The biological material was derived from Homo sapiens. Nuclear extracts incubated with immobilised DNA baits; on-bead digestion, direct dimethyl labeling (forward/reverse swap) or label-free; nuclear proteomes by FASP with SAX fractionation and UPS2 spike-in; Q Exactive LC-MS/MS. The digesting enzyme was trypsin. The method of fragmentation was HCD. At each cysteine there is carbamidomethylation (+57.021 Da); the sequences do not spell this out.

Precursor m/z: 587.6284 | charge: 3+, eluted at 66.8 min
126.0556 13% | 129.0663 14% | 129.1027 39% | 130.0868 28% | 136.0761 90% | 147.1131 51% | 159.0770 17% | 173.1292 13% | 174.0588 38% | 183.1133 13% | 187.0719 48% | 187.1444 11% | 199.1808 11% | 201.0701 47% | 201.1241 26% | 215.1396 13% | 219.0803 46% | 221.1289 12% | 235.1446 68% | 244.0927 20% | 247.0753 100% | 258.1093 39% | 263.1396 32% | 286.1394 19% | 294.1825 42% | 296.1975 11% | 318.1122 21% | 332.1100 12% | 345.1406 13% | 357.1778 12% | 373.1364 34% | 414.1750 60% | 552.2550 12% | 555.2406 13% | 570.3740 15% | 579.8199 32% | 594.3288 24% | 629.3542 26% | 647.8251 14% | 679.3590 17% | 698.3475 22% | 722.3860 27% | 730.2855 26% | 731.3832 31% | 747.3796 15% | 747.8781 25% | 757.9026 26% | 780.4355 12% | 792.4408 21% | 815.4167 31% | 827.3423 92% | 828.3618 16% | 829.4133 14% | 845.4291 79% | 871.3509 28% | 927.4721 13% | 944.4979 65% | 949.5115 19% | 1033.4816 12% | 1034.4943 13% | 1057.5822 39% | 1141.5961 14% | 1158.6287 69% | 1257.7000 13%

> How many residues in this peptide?
Residues: 16.

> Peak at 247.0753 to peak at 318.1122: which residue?
The interval measures 71.0369 and matches alanine (A), residue mass 71.0371.

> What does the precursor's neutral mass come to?
Computed: 1759.863 Da. Method: (m/z − 1.00728) × 3.

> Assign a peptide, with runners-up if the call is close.
MDAGEVTLVNHNSVFK
ID confidence: confident, 99%

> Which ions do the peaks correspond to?
247.0753 [b2], 845.4291 [y7], 1158.6287 [y10], 944.4979 [y8], 147.1131 [y1], 187.0719 [int. DA], 219.0803 [a2], 294.1825 [y2], 258.1093 [int. AGE], 1057.5822 [y9], 129.1027 [y1-H2O], 373.1364 [int. DAGE], 579.8199 [y10++], 815.4167 [y15++], 731.3832 [y6], 130.0868 [y1-NH3], 722.3860 [y13++], 629.3542 [y11++], 757.9026 [y14++], 201.1241 [int. VT], 594.3288 [y5], 318.1122 [b3], 244.0927 [int. DAG], 286.1394 [int. GEV], 159.0770 [int. DA-CO], 1141.5961 [y10-NH3], 129.0663 [int. AG], 1257.7000 [y11], 173.1292 [int. VT-CO], 927.4721 [y8-NH3], 215.1396 [int. TL], 183.1133 [int. VT-H2O], 357.1778 [int. AGEV], 187.1444 [int. TL-CO]